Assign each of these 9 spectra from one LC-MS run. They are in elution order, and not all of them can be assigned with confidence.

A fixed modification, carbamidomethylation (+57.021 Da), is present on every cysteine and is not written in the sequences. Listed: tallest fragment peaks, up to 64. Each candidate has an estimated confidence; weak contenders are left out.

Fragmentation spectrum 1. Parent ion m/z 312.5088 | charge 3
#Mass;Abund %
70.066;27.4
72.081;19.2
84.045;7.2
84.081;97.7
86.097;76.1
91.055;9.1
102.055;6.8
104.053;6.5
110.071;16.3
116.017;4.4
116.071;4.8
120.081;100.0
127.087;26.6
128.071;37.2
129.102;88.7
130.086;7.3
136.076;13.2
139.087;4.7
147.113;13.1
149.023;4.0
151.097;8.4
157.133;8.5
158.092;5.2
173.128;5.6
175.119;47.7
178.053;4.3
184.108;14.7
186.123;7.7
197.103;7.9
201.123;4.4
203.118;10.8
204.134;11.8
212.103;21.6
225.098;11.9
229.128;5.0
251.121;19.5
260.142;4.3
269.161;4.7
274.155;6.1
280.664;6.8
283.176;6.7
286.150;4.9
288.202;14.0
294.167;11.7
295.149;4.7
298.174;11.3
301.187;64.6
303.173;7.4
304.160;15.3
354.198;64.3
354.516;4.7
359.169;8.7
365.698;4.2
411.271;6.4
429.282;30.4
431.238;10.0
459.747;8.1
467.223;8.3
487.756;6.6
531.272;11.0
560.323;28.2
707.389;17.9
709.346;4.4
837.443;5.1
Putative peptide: GK[+43.0058]FMKPGK
Estimated probability: 0.50
Next best: [+43.0058]-GKFMKPGK (0.35)
Explained peaks (top candidate): 120.08 [Imm-F], 84.08 [Imm-K-NH3], 129.10 [y1-H2O], 301.19 [y3], 354.20 [y6 2+], 429.28 [y4], 560.32 [y5], 70.07 [Imm-P], 212.10 [b2-NH3], 707.39 [y6], 147.11 [y1], 204.13 [y2], 431.24 [y7-NH3 2+], 359.17 [b3-NH3], 151.10 [y3 2+], 186.12 [y2-H2O], 130.09 [y1-NH3], 280.66 [y5 2+], 283.18 [y3-H2O], 104.05 [Imm-M], 411.27 [y4-H2O], 229.13 [b2]

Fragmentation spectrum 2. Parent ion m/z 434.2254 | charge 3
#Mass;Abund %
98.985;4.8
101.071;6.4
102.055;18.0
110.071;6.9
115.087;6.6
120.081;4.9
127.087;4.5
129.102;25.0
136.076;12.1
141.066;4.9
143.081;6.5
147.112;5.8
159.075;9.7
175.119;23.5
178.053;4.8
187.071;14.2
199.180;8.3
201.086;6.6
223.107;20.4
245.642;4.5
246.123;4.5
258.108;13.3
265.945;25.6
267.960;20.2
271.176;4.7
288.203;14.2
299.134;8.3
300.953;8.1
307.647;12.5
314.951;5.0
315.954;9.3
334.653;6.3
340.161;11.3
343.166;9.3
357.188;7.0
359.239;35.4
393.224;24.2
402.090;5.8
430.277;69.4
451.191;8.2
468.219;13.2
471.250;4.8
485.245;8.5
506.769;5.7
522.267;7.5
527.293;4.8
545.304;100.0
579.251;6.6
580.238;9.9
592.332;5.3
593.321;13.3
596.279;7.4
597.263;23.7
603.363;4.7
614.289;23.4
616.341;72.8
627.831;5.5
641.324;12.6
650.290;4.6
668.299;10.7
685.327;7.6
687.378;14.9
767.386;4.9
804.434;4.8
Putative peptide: [+43.0058]-QGKQEAADAALR
Estimated probability: 0.70
Next best: QGK[+43.0058]QEAADAALR (0.15)
Explained peaks (top candidate): 545.30 [y5], 616.34 [y6], 430.28 [y4], 359.24 [y3], 597.26 [b5-NH3], 175.12 [y1], 614.29 [b5], 102.06 [Imm-E], 687.38 [y7], 187.07 [AD internal], 288.20 [y2], 258.11 [QE internal], 468.22 [b4-NH3], 307.65 [b5 2+], 340.16 [b3-NH3], 668.30 [b6-NH3], 159.08 [AD-CO internal], 343.17 [b6 2+], 485.25 [b4], 299.13 [b5-NH3 2+], 685.33 [b6], 596.28 [b5-H2O], 357.19 [b3], 115.09 [AA-CO internal], 201.09 [EA internal], 143.08 [AA internal], 101.07 [Imm-Q], 334.65 [b6-NH3 2+], 527.29 [y5-H2O], 271.18 [y2-NH3]

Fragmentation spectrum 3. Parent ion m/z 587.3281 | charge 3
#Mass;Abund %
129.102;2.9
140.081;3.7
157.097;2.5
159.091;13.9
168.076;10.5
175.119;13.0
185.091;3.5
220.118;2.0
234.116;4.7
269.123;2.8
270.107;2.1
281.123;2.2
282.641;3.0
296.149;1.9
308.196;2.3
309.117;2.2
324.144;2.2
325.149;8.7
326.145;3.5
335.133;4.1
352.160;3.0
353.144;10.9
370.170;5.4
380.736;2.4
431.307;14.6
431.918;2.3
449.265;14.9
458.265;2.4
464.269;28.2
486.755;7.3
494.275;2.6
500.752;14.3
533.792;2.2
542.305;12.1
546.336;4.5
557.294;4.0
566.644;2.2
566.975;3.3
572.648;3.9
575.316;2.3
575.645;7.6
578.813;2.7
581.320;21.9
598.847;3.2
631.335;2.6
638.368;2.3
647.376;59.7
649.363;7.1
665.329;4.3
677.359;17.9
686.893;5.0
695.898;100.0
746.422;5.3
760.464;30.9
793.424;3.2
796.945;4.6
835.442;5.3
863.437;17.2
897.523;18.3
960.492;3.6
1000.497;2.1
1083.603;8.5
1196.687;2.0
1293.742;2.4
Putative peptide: QGT[-18.0106]TPPIWHLTDKKR
Estimated probability: 0.35
Next best: QGTT[-18.0106]PPIWHLTDKKR (0.10)
Explained peaks (top candidate): 695.90 [y11 2+], 647.38 [y5], 760.46 [y6], 581.32 [prec-H2O 3+], 897.52 [y7], 677.36 [b7], 863.44 [b8], 449.27 [y7 2+], 431.31 [y3], 500.75 [b9 2+], 159.09 [Imm-W], 175.12 [y1], 542.31 [y8 2+], 353.14 [b4-NH3], 168.08 [b2-H2O], 1083.60 [y8], 649.36 [a7], 370.17 [b4], 746.42 [y12 2+], 835.44 [a8], 686.89 [y11-H2O 2+], 546.34 [y4], 665.33 [b12 2+], 557.29 [b10 2+], 185.09 [T[-18.0106]T internal], 793.42 [b14 2+], 598.85 [y9 2+], 352.16 [b4-H2O], 269.12 [b3], 494.28 [PPIW internal], 631.34 [PPIWH internal], 157.10 [T[-18.0106]T-CO internal], 1293.74 [y10], 380.74 [y6 2+], 638.37 [y10-H2O 2+], 308.20 [PPI internal], 324.14 [WH internal], 533.79 [y8-NH3 2+], 1000.50 [b9], 1196.69 [y9], 296.15 [WH-CO internal]

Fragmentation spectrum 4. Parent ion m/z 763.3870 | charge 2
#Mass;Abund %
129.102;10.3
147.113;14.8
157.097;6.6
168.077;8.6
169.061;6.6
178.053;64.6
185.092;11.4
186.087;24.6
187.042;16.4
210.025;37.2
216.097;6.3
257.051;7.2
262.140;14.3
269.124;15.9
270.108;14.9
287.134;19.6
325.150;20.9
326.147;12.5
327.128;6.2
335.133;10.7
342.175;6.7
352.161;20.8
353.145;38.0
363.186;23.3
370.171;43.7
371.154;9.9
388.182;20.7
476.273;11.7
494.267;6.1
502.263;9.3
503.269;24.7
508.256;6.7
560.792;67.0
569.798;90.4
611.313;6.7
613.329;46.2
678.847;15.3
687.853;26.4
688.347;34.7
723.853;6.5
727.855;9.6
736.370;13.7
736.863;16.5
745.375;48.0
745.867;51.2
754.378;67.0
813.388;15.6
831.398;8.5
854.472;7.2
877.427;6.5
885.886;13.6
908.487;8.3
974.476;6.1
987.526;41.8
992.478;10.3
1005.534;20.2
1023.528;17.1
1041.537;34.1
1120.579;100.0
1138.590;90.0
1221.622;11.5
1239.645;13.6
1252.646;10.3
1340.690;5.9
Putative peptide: QGTTPPIW[+31.9898]HLTDK
Estimated probability: 0.90
Next best: none
Chemical formula: C68H104N18O22
Bond coverage: 10 of 12
Explained peaks: 1120.58 [y9-H2O], 569.80 [y9 2+], 1138.59 [y9], 560.79 [y9-H2O 2+], 754.38 [prec-H2O 2+], 613.33 [y5], 370.17 [b4-H2O], 1041.54 [y8], 186.09 [b2], 363.19 [y3], 388.18 [b4], 287.13 [b3], 1023.53 [y8-H2O], 269.12 [b3-H2O], 813.39 [y6-H2O], 270.11 [b3-NH3], 147.11 [y1], 262.14 [y2], 1239.65 [y10], 476.27 [y4], 1221.62 [y10-H2O], 129.10 [y1-H2O], 371.15 [b4-NH3], 168.08 [b2-H2O], 831.40 [y6], 611.31 [y10-H2O 2+], 169.06 [b2-NH3], 1340.69 [y11]

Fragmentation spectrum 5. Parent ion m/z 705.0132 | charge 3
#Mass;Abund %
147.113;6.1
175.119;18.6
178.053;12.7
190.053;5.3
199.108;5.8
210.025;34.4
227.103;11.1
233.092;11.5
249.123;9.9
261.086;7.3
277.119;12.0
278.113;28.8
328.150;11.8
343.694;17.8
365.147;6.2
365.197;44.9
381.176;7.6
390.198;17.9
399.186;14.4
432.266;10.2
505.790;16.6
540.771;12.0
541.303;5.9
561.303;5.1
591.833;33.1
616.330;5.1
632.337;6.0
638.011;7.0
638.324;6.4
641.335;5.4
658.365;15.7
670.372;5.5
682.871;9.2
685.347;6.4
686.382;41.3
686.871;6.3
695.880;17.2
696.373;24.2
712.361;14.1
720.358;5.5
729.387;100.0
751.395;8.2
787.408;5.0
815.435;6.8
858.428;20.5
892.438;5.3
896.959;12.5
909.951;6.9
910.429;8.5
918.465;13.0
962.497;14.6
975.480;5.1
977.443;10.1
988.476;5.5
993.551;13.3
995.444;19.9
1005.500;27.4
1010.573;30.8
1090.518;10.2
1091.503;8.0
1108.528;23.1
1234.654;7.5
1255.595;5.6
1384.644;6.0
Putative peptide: YNSQTAKDSIFEPAK[+43.0058]GGEK
Estimated probability: 0.90
Next best: none
Chemical formula: C91H141N25O33
Bond coverage: 11 of 18
Explained peaks: 729.39 [y7], 365.20 [y7 2+], 278.11 [b2], 1005.50 [y9], 1108.53 [b10], 858.43 [y8], 995.44 [b9], 390.20 [y4], 712.36 [y7-NH3], 918.47 [y17 2+], 277.12 [FE internal], 227.10 [EP internal], 1090.52 [b10-H2O], 977.44 [b9-H2O], 249.12 [FE-CO internal], 910.43 [b17-H2O 2+], 751.40 [y14-H2O 2+], 1091.50 [b10-NH3], 261.09 [b2-NH3], 909.95 [y17-NH3 2+], 365.15 [b3], 147.11 [y1], 632.34 [y6], 1384.64 [b12], 199.11 [EP-CO internal], 1255.60 [b11], 988.48 [y9-NH3], 561.30 [y5], 975.48 [y18 2+]

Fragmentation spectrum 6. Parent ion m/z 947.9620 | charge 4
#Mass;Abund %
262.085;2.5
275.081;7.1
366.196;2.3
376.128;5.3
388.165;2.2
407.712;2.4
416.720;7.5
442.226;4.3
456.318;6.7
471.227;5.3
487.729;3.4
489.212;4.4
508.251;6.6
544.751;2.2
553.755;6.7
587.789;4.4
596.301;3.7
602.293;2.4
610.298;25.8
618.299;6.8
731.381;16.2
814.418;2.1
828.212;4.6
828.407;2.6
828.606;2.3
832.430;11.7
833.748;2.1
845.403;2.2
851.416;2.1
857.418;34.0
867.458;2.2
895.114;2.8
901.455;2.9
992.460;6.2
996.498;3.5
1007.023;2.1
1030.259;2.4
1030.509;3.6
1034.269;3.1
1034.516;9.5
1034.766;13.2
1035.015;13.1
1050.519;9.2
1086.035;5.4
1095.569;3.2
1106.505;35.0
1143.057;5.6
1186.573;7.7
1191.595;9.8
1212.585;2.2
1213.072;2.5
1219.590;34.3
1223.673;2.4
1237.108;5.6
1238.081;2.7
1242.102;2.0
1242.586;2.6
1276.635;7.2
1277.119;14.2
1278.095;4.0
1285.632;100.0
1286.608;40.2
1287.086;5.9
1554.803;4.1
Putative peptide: RNAEFLTCNIPTSNASNNMVTTEKVEN[-17.0265]GQEPVIK
Estimated probability: 0.50
Next best: RNAEFLTCNIPTSNASNNMVTTEKVENGQ[-17.0265]EPVIK (0.20)
Explained peaks (top candidate): 1285.63 [y24 2+], 1106.51 [b9], 1219.59 [b10], 857.42 [y24 3+], 610.30 [b10 2+], 731.38 [b6], 1277.12 [y24-NH3 2+], 832.43 [b7], 1191.60 [a10], 1050.52 [y19 2+], 1186.57 [y22 2+], 416.72 [b7 2+], 275.08 [CN internal], 618.30 [b5], 553.76 [b9 2+], 456.32 [y4], 992.46 [b8], 1237.11 [y23 2+], 1143.06 [y21 2+], 1086.04 [y20 2+], 376.13 [TCN internal], 471.23 [b4], 489.21 [LTCN internal], 1554.80 [y14], 996.50 [y9], 487.73 [b8-H2O 2+], 1095.57 [y10], 895.11 [y25 3+], 262.09 [TC internal], 407.71 [b7-H2O 2+], 1223.67 [y11], 366.20 [b6 2+], 388.17 [CNI internal], 544.75 [b9-H2O 2+], 845.40 [b15 2+], 867.46 [y8], 814.42 [b7-H2O]

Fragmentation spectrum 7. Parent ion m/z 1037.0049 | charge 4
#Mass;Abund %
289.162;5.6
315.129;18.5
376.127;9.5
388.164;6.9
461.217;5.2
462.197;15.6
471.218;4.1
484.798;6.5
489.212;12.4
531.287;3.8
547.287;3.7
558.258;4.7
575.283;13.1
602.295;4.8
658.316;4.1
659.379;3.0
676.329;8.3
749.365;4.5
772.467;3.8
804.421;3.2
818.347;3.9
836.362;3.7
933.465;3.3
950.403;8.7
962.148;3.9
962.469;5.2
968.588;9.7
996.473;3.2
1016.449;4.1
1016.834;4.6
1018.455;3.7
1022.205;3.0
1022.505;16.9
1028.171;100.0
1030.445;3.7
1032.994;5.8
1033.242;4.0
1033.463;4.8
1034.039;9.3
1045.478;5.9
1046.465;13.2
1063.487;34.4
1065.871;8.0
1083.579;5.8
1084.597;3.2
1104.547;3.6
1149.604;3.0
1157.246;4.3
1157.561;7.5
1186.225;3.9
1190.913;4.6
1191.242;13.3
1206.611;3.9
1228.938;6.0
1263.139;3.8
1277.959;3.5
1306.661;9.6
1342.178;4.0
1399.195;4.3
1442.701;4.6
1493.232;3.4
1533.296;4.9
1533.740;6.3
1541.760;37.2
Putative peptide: NAEFLTCNIPTSNASNNMVTTEKVEN[-17.0265]GQEPVIKLENR
Estimated probability: 0.50
Next best: NAEFLTCNIPTSNASNNMVTTEKVENGQ[-17.0265]EPVIKLENR (0.20)
Explained peaks (top candidate): 1028.17 [y28 3+], 1541.76 [y28 2+], 1063.49 [b9], 315.13 [b3], 462.20 [b4], 1191.24 [y32 3+ iso1], 1046.47 [b9-NH3], 575.28 [b5], 489.21 [LTCN internal], 968.59 [y8], 1306.66 [y23 2+], 376.13 [TCN internal], 1034.04 [y18 2+], 950.40 [b8], 676.33 [b6], 1065.87 [y29 3+], 388.16 [CNI internal], 484.80 [y8 2+], 1045.48 [b9-H2O], 1083.58 [y19 2+], 289.16 [y2], 558.26 [b5-NH3], 1442.70 [y26 2+], 1190.91 [y32 3+], 1399.20 [y25 2+], 471.22 [PTSNA internal], 658.32 [b6-H2O], 1342.18 [y24 2+], 818.35 [b7-H2O], 962.15 [y26 3+], 531.29 [y4], 772.47 [y6], 1263.14 [y22 2+], 547.29 [a5], 836.36 [b7], 1493.23 [y27 2+], 804.42 [y14 2+], 659.38 [y5]

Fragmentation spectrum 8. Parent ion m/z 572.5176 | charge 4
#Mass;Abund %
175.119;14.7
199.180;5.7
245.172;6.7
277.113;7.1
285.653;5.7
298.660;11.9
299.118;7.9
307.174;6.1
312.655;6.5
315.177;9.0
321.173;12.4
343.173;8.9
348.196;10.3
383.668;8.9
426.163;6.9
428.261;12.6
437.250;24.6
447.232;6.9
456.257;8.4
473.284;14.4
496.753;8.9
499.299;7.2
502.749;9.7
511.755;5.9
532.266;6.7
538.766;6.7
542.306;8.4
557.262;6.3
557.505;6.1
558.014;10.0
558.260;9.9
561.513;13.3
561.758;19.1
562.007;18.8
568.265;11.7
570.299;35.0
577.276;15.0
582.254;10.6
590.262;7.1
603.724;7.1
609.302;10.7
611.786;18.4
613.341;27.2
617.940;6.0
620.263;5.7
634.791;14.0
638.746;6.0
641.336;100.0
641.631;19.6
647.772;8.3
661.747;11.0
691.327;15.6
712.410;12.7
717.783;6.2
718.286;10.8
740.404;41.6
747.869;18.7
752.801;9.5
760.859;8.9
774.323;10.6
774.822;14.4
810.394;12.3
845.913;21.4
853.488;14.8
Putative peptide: ARDINAVLIDMERQGDVYR with an iron(III) ion in place of three protons (+52.911 Da) (unlocalised)
Estimated probability: 0.90
Next best: none
Explained peaks: 641.34 [b6], 740.40 [b7], 570.30 [b5], 613.34 [a6], 437.25 [y3], 577.28 [y9 2+], 853.49 [b8], 175.12 [y1], 774.82 [y12 2+ iso1], 712.41 [a7], 428.26 [a4], 321.17 [b6 2+], 568.27 [prec-NH3 4+], 718.29 [y11 2+ iso1], 609.30 [y5], 774.32 [y12 2+], 502.75 [y8-H2O 2+], 315.18 [a3], 343.17 [b3], 542.31 [a5], 456.26 [b4], 447.23 [y7 2+], 312.66 [b6-NH3 2+], 717.78 [y11 2+], 511.76 [y8 2+], 285.65 [b5 2+]

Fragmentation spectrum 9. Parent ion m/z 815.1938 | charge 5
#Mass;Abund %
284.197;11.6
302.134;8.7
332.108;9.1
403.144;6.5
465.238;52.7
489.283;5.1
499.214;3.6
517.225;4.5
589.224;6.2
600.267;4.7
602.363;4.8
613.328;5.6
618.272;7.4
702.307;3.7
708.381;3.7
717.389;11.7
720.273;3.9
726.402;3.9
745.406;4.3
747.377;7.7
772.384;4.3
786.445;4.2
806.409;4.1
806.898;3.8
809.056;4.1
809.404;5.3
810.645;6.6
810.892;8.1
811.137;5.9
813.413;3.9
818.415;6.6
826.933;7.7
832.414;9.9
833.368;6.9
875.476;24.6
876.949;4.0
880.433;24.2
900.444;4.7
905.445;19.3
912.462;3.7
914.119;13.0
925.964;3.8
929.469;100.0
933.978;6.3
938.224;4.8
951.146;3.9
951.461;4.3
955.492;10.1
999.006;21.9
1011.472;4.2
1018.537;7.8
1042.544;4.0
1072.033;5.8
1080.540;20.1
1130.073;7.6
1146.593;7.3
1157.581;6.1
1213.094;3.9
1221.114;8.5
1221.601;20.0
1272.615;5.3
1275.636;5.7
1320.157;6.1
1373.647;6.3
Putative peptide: LKPPVHYNGPSK[+43.0058]AGYVDFENGQWATDDIPDDLNSIR
Estimated probability: 0.15
Next best: LK[+43.0058]PPVHYNGPSKAGYVDFENGQWATDDIPDDLNSIR (0.10); [+43.0058]-LKPPVHYNGPSKAGYVDFENGQWATDDIPDDLNSIR (0.10)
Explained peaks (top candidate): 929.47 [y8], 465.24 [y8 2+], 999.01 [b18-NH3 2+], 1221.60 [b22 2+], 717.39 [y6], 832.41 [y7], 332.11 [TDD internal], 826.93 [b15 2+], 818.42 [b15-NH3 2+], 403.14 [ATDD internal], 933.98 [b17 2+], 1373.65 [y12], 1157.58 [y10], 1072.03 [b19 2+], 1272.62 [y11], 489.28 [y4], 602.36 [y5], 900.44 [b24 3+], 745.41 [b14 2+], 1042.54 [y9], 1213.09 [b22-NH3 2+], 708.38 [b13-NH3 2+]

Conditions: Sample species: Homo sapiens. Recorded for this sample: strain: HEK-293T; material: cells. The proteins were cleaved with trypsin. Setup: Q Exactive, HCD.